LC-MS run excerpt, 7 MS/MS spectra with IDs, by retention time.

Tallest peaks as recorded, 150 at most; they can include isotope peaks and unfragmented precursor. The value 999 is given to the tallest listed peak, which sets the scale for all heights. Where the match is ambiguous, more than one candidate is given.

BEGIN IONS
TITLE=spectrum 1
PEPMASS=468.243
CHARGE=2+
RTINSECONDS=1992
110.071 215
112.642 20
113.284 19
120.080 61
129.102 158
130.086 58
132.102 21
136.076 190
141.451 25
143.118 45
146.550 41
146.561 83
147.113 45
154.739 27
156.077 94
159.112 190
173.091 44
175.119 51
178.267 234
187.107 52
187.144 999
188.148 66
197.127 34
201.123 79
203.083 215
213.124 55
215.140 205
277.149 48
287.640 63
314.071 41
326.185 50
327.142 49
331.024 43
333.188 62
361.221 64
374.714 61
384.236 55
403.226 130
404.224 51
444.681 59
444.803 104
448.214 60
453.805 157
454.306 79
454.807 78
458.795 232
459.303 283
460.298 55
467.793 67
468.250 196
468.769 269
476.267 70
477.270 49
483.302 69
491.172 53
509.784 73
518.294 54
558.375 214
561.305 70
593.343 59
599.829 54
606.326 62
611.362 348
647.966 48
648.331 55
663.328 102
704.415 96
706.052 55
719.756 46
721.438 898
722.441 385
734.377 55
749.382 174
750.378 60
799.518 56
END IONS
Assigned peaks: 175.12: y(1), 333.19: y(3), 448.21: y(4), 561.31: y(5), 648.33: y(6), 749.38: y(7), 187.11: b(2), 159.11: a(2), 750.38: y(7) isotope
Interpretation: SVTSLDGTR
Assignment confidence: 90%
Order not fixed by the main ion series: S1-V2, G7-T8

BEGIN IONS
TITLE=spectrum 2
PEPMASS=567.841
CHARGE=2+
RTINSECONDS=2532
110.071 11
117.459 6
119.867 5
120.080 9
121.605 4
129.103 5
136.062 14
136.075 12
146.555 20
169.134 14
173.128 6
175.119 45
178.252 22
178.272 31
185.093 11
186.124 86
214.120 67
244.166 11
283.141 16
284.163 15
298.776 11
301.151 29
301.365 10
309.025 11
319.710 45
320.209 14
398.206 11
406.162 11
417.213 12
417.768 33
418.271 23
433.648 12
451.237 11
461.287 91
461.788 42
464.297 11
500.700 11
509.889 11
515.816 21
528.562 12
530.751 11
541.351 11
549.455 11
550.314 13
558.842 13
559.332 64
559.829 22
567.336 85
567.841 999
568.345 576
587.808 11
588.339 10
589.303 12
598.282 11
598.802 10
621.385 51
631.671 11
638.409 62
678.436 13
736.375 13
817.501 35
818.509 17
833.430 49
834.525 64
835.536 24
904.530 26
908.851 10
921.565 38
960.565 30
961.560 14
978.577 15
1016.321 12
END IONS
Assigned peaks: 175.12: y(1), 541.35: y(4), 638.41: y(5), 319.71: y(5)^2, 834.53: y(7), 417.77: y(7)^2, 921.57: y(8), 461.29: y(8)^2, 214.12: b(2), 301.15: b(3), 398.21: b(4), 960.57: b(9), 621.39: y(5)-NH3, 817.50: y(7)-NH3, 904.53: y(8)-NH3, 283.14: b(3)-H2O, 186.12: a(2), 558.84: p-H2O^2, 559.33: p-NH3^2, 567.84: p^2, 185.09: int. SP, 284.16: int. VSP, 464.30: int. PPLR, 320.21: y(5)^2 isotope, 418.27: y(7)^2 isotope, 461.79: y(8)^2 isotope, 559.83: p-NH3^2 isotope, 568.35: p^2 isotope, 818.51: y(7)-NH3 isotope, 835.54: y(7) isotope, 961.56: b(9) isotope
Interpretation: NVSPVPPLRR
Assignment confidence: 99%
Order not fixed by the main ion series: N1-V2, P7-R9

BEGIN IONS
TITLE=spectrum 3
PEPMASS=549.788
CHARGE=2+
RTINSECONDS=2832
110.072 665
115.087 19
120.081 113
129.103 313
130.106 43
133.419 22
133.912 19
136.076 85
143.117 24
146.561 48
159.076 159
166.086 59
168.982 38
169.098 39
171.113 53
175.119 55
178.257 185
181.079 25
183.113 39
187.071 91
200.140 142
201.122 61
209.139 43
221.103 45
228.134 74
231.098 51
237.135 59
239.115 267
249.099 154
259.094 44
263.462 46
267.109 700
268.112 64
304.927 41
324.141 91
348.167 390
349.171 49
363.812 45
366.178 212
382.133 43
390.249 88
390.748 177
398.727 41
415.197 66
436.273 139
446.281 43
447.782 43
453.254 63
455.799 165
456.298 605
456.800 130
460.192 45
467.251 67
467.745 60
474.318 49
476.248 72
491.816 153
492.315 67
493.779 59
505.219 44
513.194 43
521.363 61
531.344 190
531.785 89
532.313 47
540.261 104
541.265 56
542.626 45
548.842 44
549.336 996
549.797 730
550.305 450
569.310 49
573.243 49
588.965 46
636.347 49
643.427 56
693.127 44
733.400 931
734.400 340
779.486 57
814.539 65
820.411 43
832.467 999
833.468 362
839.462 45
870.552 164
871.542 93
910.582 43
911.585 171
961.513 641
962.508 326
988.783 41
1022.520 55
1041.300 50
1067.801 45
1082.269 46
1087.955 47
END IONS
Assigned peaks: 166.09: y(1), 636.35: y(5), 733.40: y(6), 832.47: y(7), 961.51: y(8), 267.11: b(2), 366.18: b(3), 820.41: b(7), 467.25: b(8)^2, 249.10: b(2)-H2O, 348.17: b(3)-H2O, 239.12: a(2), 200.14: int. NI-CO, 228.13: int. NI, 110.07: Imm-H, 120.08: Imm-F, 268.11: b(2) isotope, 349.17: b(3)-H2O isotope, 734.40: y(6) isotope, 833.47: y(7) isotope, 962.51: y(8) isotope
Interpretation: HEVPSRNIF
Assignment confidence: 99%
Order not fixed by the main ion series: S5-N7

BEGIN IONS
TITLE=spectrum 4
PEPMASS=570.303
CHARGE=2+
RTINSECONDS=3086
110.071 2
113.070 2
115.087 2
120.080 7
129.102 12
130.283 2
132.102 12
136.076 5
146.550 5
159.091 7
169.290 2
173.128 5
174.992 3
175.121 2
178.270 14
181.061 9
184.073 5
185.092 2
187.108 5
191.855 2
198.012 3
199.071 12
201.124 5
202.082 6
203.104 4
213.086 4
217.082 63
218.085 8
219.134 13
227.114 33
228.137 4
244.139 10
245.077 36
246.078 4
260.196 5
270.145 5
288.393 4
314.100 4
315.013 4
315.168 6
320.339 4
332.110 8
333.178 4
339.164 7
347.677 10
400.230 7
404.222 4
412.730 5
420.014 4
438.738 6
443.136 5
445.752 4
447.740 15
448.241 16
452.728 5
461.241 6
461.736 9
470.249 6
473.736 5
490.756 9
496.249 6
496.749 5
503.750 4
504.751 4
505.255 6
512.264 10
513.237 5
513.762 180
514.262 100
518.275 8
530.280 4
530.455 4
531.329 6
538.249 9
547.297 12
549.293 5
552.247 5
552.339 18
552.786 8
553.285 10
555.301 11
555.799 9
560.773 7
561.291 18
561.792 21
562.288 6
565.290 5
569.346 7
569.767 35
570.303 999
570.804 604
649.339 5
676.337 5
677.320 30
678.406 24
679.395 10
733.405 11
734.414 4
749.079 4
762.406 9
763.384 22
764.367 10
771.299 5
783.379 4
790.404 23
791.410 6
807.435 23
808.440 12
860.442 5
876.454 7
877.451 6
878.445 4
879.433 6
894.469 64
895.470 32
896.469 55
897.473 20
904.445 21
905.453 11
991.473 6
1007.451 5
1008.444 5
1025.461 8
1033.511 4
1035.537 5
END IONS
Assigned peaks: 132.10: y(1), 219.13: y(2), 333.18: y(3), 733.41: y(6), 896.47: y(7), 244.14: b(2), 538.25: b(4), 347.68: b(5)^2, 807.44: b(6), 404.22: b(6)^2, 461.24: b(7)^2, 504.75: b(8)^2, 201.12: y(2)-H2O, 315.17: y(3)-H2O, 879.43: y(7)-NH3, 1035.54: y(8)-NH3, 518.28: y(8)-NH3^2, 227.11: b(2)-NH3, 676.34: b(5)-H2O, 677.32: b(5)-NH3, 339.16: b(5)-NH3^2, 790.40: b(6)-NH3, 904.45: b(7)-NH3, 452.73: b(7)-NH3^2, 991.47: b(8)-NH3, 496.25: b(8)-NH3^2, 561.29: p-H2O^2, 561.79: p-NH3^2, 570.30: p^2, 136.08: Imm-Y, 496.75: b(8)-NH3^2 isotope, 570.80: p^2 isotope, 734.41: y(6) isotope, 791.41: b(6)-NH3 isotope, 808.44: b(6) isotope, 897.47: y(7) isotope, 905.45: b(7)-NH3 isotope
Interpretation: SRYMRINSL
Assignment confidence: 99%
Order not fixed by the main ion series: S1-R2
Apparently also in the isolation window: DESEFRDKL, charge 2, m/z 569.77; its peaks: 245.08: b(2), 260.20: y(2), 332.11: b(3), 531.33: y(4), 894.47: y(7), 1007.45: b(8)

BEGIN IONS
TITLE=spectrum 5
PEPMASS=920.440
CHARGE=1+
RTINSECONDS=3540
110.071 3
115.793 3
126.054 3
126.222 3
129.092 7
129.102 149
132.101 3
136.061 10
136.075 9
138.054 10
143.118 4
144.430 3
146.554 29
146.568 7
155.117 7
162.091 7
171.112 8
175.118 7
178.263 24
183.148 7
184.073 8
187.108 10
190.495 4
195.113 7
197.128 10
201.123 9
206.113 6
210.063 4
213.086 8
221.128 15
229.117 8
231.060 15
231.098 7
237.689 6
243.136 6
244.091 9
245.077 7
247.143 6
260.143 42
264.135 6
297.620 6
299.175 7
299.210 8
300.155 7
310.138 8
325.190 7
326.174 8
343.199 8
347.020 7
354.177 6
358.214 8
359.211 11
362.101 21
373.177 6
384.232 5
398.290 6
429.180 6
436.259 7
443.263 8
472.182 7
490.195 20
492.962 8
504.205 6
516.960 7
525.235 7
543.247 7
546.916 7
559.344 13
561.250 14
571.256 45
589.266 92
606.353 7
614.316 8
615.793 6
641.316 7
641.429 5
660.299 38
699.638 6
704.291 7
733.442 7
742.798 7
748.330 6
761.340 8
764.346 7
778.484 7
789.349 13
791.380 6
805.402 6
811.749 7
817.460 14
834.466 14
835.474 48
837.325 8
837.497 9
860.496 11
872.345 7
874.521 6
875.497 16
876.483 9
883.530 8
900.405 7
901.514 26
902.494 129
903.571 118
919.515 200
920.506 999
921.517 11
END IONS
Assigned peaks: 132.10: y(1), 559.34: y(5), 805.40: y(7), 231.06: b(2), 362.10: b(3), 490.20: b(4), 589.27: b(5), 660.30: b(6), 789.35: b(7), 472.18: b(4)-H2O, 571.26: b(5)-H2O
Interpretation: DDMKVAEL
Assignment confidence: 99%
Order not fixed by the main ion series: none

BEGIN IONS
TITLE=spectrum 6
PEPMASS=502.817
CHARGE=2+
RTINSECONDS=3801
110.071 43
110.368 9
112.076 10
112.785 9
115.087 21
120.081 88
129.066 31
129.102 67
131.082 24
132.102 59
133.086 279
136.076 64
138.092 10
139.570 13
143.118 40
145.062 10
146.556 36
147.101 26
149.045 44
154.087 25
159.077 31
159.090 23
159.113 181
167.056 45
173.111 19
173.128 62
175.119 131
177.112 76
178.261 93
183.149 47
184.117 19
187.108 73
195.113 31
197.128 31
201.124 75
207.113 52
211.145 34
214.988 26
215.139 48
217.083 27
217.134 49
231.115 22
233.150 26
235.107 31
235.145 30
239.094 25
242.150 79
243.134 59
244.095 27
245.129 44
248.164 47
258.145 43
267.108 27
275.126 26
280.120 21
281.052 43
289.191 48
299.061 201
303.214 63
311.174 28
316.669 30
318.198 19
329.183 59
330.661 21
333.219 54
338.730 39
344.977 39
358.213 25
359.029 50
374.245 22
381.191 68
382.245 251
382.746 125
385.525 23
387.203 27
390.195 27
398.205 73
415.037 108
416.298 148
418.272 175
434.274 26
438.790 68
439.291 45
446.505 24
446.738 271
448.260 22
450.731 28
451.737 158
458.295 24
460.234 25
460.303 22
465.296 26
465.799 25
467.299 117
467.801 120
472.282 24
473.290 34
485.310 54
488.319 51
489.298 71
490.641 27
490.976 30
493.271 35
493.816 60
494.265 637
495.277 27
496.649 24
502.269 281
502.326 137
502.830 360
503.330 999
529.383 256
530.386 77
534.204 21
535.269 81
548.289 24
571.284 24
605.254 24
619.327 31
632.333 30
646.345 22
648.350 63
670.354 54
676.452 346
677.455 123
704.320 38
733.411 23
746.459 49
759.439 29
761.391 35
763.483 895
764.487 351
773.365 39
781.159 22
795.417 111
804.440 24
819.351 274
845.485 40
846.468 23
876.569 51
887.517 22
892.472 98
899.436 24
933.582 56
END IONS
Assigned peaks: 175.12: y(1), 303.21: y(2), 416.30: y(3), 529.38: y(4), 676.45: y(5), 338.73: y(5)^2, 763.48: y(6), 382.25: y(6)^2, 876.57: y(7), 438.79: y(7)^2, 933.58: y(8), 467.30: y(8)^2, 129.07: b(2), 242.15: b(3), 329.18: b(4), 746.46: y(6)-NH3, 458.30: y(8)-H2O^2, 311.17: b(4)-H2O, 493.82: p-H2O^2, 258.15: int. GIS, 374.25: int. FII, 120.08: Imm-F, 382.75: y(6)^2 isotope, 439.29: y(7)^2 isotope, 467.80: y(8)^2 isotope, 530.39: y(4) isotope, 677.46: y(5) isotope, 764.49: y(6) isotope
Interpretation: AGISFIIKR
Assignment confidence: 99%
Order not fixed by the main ion series: none

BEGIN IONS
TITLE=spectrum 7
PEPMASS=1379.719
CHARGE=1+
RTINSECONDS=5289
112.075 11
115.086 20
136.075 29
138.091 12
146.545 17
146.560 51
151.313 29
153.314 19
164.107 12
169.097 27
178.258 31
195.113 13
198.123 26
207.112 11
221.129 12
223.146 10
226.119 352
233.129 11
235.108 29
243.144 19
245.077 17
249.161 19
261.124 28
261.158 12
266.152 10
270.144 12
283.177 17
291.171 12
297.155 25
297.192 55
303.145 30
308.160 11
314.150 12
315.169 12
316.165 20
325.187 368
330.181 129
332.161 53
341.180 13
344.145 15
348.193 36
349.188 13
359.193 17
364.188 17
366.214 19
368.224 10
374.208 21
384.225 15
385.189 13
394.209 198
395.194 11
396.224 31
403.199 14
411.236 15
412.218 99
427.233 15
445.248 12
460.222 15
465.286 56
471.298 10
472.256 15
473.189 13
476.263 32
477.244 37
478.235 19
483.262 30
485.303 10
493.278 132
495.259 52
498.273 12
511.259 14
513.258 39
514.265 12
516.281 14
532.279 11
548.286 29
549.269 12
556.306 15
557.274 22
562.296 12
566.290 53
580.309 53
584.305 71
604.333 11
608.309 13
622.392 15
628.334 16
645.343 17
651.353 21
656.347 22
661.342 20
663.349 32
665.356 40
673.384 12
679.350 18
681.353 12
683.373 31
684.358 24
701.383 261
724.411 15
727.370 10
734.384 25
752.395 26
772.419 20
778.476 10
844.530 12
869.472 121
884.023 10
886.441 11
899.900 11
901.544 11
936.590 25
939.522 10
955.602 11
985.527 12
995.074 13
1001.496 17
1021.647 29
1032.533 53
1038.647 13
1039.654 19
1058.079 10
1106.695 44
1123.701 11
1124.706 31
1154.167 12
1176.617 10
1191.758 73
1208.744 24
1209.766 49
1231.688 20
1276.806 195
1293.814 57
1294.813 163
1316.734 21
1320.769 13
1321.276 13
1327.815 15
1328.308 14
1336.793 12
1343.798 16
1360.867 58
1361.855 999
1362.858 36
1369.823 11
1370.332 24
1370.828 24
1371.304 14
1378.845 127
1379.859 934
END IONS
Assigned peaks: 476.26: y(5), 604.33: y(6), 701.38: y(7), 772.42: y(8), 869.47: y(9), 1032.53: y(10), 235.11: b(2), 348.19: b(3), 511.26: b(4), 608.31: b(5), 679.35: b(6), 359.19: y(4)-H2O, 683.37: y(7)-H2O, 684.36: y(7)-NH3, 661.34: b(6)-H2O, 886.44: b(8)-H2O, 985.53: b(9)-H2O, 207.11: a(2), 483.26: a(4), 580.31: a(5), 651.35: a(6), 136.08: Imm-Y
Interpretation: FSIYPAPQVSTAV
Assignment confidence: 90%
Order not fixed by the main ion series: F1-S2, V9-V13

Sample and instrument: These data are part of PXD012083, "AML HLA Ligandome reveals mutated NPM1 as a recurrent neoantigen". The sample was prepared from Homo sapiens. The sample: clinical group: acute myeloid leukemia; extract: HLA-bound peptides (immunoprecipitation). Protease treatment was omitted before the peptides were measured. How were the ions fragmented? By HCD.